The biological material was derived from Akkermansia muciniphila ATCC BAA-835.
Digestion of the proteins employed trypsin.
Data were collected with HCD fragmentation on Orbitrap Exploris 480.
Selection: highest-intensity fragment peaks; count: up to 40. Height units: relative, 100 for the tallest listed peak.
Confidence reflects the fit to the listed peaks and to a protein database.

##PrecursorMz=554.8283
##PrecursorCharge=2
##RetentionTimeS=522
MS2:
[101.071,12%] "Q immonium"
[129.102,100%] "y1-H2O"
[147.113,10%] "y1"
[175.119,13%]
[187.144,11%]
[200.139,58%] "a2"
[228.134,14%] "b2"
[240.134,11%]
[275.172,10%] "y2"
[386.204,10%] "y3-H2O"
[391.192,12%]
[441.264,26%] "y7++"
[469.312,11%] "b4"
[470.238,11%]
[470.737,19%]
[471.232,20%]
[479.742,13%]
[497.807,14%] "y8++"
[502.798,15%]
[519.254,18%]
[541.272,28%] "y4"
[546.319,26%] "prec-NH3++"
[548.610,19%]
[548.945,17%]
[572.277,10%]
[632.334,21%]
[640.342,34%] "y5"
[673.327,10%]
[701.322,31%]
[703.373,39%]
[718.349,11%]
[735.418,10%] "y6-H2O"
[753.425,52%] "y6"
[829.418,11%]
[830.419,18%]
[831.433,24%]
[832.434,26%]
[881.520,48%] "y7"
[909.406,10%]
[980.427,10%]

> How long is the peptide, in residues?
Peptide length = 9 residues.

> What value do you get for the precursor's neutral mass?
Neutral mass: 1107.642 Da; formula: (m/z − 1.00728) × 2.

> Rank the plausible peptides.
NLKIVHEQK (prob. 99%)
Likely co-fragmented peptide: RNAETEKQALQSER (3+), giving 175.119 -> y1 | 391.192 -> y3 | 471.232 -> b4 | 519.254 -> y4 | 572.277 -> b5 | 632.334 -> y5 | 701.322 -> b6 | 703.373 -> y6 | 829.418 -> b7 | 831.433 -> y7